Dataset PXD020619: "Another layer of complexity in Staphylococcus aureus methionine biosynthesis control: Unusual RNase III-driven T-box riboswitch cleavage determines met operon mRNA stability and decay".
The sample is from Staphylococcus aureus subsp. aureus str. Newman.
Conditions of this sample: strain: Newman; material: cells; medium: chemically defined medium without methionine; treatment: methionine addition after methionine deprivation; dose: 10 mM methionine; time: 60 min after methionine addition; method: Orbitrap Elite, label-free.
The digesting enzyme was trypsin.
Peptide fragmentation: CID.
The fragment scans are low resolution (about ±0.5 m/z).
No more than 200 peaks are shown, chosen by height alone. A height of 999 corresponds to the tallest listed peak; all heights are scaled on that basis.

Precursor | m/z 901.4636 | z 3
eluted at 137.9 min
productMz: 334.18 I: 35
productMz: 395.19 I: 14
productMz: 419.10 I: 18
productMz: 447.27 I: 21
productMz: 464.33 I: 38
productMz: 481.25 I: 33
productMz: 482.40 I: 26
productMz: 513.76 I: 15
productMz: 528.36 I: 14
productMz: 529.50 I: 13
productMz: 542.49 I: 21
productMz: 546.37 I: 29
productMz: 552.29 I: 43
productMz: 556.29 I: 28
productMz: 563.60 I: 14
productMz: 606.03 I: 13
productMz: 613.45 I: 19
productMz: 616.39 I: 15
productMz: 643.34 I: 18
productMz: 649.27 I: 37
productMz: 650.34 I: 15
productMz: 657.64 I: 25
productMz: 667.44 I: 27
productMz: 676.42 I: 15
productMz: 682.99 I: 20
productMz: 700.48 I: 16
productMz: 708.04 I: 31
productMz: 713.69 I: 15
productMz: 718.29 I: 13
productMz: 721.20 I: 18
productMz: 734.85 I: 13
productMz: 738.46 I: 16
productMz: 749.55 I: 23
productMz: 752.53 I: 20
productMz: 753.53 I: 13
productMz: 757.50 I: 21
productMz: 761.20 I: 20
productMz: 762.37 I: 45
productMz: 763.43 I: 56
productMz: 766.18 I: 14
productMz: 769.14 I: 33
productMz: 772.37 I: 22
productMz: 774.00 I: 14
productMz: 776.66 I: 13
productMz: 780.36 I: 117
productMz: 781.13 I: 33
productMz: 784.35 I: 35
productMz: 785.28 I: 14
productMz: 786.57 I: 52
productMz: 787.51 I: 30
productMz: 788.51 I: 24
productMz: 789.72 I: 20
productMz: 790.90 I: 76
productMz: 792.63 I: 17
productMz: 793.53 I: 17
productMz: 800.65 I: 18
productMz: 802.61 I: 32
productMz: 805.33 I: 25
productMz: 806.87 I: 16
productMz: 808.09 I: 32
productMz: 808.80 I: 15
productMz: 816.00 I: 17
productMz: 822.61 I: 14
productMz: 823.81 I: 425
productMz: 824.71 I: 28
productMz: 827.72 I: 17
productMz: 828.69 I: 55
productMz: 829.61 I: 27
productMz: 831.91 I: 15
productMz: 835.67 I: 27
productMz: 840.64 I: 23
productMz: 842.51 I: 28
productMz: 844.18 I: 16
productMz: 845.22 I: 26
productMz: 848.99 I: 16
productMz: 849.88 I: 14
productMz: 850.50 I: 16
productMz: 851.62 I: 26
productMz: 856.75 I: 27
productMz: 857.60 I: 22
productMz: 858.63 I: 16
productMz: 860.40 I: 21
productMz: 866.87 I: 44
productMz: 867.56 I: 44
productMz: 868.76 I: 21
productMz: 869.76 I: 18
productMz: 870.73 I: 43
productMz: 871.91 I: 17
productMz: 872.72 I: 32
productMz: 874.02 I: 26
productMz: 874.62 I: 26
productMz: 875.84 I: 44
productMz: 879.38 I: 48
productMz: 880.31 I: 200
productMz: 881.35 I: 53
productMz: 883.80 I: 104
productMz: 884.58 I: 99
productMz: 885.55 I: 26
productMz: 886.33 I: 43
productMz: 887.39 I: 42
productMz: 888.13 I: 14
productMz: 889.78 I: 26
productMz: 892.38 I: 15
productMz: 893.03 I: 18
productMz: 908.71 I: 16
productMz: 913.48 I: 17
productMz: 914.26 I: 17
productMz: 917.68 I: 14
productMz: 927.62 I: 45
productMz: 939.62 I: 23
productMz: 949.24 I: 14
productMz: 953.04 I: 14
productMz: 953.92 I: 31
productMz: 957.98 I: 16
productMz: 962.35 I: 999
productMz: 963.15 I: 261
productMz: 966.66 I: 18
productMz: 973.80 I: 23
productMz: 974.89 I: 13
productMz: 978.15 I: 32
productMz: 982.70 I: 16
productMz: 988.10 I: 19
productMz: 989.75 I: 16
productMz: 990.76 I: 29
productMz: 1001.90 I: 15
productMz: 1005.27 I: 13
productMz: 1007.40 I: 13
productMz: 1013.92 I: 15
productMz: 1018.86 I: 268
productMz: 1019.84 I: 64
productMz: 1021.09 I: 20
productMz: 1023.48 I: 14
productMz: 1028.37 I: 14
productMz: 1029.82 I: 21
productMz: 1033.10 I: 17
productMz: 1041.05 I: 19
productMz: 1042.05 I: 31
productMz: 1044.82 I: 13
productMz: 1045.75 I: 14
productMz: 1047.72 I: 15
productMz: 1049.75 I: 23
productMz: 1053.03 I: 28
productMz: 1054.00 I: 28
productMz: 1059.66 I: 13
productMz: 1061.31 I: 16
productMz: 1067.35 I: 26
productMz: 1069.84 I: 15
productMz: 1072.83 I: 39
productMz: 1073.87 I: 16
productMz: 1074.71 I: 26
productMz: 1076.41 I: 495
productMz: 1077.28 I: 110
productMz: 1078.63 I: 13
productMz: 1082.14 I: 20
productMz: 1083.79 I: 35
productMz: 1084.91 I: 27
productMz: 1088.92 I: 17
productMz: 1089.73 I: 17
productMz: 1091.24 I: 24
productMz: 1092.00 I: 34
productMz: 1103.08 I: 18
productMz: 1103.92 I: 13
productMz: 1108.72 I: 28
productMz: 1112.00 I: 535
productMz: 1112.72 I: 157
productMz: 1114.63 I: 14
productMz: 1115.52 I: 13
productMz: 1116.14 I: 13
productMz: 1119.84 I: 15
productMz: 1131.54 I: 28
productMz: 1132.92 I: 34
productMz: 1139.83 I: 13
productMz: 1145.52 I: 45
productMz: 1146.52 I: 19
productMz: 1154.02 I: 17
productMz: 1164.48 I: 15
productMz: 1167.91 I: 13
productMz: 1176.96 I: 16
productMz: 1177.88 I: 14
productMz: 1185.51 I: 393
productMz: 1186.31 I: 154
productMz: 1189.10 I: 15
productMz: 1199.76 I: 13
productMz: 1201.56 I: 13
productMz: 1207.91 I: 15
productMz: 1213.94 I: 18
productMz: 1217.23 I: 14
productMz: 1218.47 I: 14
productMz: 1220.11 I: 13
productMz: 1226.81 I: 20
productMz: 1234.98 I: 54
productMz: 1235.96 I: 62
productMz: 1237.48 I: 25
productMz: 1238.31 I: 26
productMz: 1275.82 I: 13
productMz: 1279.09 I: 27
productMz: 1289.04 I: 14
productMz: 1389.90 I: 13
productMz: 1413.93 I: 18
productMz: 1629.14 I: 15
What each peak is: 962.35 [y19 2+], 1112.00 [y22 2+], 1076.41 [y21 2+], 823.81 [y24 3+], 1185.51 [y23 2+], 1018.86 [y20 2+], 780.36 [b7], 762.37 [b7-H2O], 927.62 [y8], 552.29 [b5], 649.27 [b6-H2O], 334.18 [b3], 481.25 [b4], 757.50 [y6], 650.34 [b6-H2O isotope]
Peptide call: SFVM[Oxidation]ADLPGLIEGASDGVGLGHQFLR
Certainty: 90%
Modified residues: oxidation on M4
Molecular formula: C120H188N32O37S
Calculated monoisotopic mass: 2701.3534 Da
Mass error: +5.8 ppm
Explained intensity: 41%
Bonds covered: 8 of 25
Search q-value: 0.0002
Taxon: Staphylococcus aureus